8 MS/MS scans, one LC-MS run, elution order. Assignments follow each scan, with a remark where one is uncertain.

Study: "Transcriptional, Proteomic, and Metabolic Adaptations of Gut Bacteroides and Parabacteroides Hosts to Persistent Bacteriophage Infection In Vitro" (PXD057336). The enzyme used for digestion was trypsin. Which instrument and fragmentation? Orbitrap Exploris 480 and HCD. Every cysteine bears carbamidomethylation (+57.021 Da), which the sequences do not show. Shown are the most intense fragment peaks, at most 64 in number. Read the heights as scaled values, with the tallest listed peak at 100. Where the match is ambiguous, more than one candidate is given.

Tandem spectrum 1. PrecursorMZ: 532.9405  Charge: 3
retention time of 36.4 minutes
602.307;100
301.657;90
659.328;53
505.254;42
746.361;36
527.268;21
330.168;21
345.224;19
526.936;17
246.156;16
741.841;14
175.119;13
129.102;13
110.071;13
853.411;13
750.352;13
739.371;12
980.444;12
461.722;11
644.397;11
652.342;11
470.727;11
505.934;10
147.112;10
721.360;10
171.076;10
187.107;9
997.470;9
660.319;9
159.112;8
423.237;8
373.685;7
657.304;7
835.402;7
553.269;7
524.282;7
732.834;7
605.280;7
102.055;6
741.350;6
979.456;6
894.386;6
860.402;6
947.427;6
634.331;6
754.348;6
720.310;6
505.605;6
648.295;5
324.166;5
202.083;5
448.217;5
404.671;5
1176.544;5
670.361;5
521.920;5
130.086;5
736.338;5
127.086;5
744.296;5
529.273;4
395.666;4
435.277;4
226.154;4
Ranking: no confident match

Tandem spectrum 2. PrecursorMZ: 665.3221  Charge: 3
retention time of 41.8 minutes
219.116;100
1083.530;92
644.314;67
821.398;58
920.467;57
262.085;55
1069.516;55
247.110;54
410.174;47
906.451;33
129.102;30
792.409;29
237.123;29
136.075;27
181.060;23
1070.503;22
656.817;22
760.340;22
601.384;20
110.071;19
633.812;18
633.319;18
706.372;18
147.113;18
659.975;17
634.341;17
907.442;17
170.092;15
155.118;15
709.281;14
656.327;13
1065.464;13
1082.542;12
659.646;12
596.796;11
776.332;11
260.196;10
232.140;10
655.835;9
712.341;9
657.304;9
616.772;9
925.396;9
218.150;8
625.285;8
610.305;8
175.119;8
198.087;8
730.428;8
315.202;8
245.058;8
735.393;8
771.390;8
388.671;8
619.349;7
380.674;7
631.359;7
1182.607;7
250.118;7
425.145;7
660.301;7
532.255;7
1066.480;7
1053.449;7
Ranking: unassigned
A peptide near this m/z would explain some peaks: NM[+15.9949]YNGTSGTELK (2+, m/z 665.80): y1 147.113, y2 260.196, b2 262.085, y6 634.341, y7 735.393, y8 792.409, y9 906.451, y10 1069.516

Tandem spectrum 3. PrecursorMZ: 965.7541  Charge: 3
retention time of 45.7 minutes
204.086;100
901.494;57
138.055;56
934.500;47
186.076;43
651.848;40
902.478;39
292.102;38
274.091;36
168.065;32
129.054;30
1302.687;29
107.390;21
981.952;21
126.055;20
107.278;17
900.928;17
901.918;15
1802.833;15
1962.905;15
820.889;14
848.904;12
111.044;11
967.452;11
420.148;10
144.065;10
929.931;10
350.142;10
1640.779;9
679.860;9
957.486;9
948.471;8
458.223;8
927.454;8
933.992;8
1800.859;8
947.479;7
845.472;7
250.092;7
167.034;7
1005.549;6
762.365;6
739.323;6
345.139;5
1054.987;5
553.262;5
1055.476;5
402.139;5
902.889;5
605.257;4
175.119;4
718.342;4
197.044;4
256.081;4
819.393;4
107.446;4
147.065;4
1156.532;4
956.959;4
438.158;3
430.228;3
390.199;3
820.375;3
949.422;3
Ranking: unidentified

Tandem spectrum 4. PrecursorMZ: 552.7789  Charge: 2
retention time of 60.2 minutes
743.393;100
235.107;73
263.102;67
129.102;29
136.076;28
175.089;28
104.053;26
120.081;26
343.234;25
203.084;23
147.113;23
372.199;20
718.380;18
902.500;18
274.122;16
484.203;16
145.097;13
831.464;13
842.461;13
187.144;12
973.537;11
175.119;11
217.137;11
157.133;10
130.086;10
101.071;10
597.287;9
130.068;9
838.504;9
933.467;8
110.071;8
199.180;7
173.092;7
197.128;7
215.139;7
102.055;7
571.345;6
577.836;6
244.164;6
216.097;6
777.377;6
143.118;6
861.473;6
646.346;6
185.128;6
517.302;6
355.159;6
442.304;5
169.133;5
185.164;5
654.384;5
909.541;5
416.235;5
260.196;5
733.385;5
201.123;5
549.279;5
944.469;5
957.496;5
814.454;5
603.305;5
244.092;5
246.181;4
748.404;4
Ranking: {"DFVPEQEIK": "strong, 90%"}
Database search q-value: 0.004
Taxon: Bacteroides intestinalis
Fragment annotation:
  743.393 y6
  235.107 a2
  263.102 b2
  129.102 y1-H2O
  120.081 Imm-F
  147.113 y1
  372.199 y6 2+
  484.203 internal PEQE
  842.461 y7
  130.086 y1-NH3
  101.071 Imm-Q
  597.287 internal PEQEI
  102.055 Imm-E
  646.346 y5
  517.302 y4
  355.159 internal PEQ
  260.196 y2
Apparently also in the isolation window: MAALM[+15.9949]EVPVK (2+, m/z 552.79): b2 203.084, y2 246.181, b3 274.122, y3 343.234, y4 442.304, y5 571.345, y6 718.380, y7 831.464, y8 902.500, y9 973.537

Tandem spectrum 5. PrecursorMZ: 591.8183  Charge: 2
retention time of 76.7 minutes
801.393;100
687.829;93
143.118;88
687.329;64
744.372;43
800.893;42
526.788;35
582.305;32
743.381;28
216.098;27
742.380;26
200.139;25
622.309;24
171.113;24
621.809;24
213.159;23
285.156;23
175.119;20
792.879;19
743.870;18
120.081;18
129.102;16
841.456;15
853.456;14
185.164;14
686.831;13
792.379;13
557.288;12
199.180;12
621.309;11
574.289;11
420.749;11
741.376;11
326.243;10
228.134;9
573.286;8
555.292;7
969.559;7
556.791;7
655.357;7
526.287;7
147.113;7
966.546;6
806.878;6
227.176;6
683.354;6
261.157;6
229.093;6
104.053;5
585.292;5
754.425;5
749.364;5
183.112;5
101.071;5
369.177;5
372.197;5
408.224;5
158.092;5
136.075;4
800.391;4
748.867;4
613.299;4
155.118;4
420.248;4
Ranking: {"GGNLSVFYGLR": "moderate, 80%", "another sequence or form": "very weak, 20%"}
Fragment annotation:
  175.119 y1
  120.081 Imm-F
  841.456 y7
  655.357 y5
  526.287 y9-NH3 2+
  229.093 b3
  754.425 y6
  158.092 y1-NH3
  136.075 Imm-Y
Apparently also in the isolation window: TNLGIQFFNK (2+, m/z 591.32): y1 147.113, b2 216.098, y2 261.157, y3 408.224, y4 555.292, y5 683.354, y7 853.456, y8 966.546

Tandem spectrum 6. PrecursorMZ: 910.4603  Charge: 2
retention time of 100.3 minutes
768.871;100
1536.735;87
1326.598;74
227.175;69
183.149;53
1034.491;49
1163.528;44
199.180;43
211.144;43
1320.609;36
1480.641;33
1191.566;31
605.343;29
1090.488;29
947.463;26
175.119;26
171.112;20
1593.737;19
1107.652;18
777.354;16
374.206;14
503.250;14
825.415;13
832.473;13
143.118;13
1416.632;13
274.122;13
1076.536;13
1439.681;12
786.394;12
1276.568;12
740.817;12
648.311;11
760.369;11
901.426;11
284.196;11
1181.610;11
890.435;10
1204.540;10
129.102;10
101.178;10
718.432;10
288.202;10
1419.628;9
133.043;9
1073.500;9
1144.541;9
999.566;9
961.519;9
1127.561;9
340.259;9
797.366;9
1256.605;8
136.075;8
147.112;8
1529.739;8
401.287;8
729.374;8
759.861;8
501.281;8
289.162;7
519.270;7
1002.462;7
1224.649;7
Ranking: unassigned
A peptide near this m/z would explain some peaks: ILLCEDDENLGM[+15.9949]LLR (2+, m/z 910.45): y1 175.119, b2 227.175, y2 288.202, b3 340.259, y3 401.287, y5 605.343, y6 718.432, y7 832.473, y8 961.519, y9 1076.536, y10 1191.566, y11 1320.609, y12 1480.641

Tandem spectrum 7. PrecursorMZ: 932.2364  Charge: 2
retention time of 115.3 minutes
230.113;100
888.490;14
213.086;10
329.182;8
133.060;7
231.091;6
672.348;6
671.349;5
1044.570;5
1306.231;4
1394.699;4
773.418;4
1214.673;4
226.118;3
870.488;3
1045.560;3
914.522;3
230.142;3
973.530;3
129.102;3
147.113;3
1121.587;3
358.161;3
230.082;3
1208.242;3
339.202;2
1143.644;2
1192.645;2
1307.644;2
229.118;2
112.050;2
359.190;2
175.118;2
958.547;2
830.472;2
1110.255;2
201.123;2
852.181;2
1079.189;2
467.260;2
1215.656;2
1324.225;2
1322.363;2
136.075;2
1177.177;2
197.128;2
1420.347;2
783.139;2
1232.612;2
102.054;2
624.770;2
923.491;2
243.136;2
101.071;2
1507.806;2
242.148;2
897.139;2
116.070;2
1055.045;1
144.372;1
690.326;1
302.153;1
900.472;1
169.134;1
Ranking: not identified

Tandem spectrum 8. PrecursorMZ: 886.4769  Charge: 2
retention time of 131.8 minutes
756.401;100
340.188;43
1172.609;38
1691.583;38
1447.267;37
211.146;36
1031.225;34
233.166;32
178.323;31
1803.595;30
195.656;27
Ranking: unassigned